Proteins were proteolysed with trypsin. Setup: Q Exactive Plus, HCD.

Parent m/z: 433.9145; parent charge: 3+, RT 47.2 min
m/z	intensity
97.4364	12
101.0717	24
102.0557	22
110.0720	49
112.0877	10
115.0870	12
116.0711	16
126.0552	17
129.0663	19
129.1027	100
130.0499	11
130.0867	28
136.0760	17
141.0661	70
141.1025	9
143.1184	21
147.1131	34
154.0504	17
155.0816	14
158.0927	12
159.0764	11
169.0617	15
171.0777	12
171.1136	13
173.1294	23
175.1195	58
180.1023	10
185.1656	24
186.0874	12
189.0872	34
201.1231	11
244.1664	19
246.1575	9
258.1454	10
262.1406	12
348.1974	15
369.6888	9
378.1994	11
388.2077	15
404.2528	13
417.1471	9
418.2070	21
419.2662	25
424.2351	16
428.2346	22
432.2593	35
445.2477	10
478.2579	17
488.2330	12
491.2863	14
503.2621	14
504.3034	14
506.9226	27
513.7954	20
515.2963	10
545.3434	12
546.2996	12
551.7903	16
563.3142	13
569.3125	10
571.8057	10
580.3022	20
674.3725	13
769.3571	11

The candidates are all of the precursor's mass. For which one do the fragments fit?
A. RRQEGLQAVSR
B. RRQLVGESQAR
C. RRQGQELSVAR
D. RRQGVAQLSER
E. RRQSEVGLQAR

C, peptide RRQGQELSVAR. Per candidate, the matched b and y ions number 3 for A, 3 for B, 7 for C, 2 for D and 3 for E.

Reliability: very strong, 99%
Marked peaks: imm(Q) at 101.0717 | imm(E) at 102.0557 | imm(R-NH3) at 112.0877 | y1-NH3 at 158.0927 | y1 at 175.1195 | y2 at 246.1575 | b6-NH3^2 at 369.6888 | b6^2 at 378.1994 | precursor-NH3^3 at 428.2346 | y4 at 432.2593 | b8^2 at 478.2579 | y5 at 545.3434 | b10^2 at 563.3142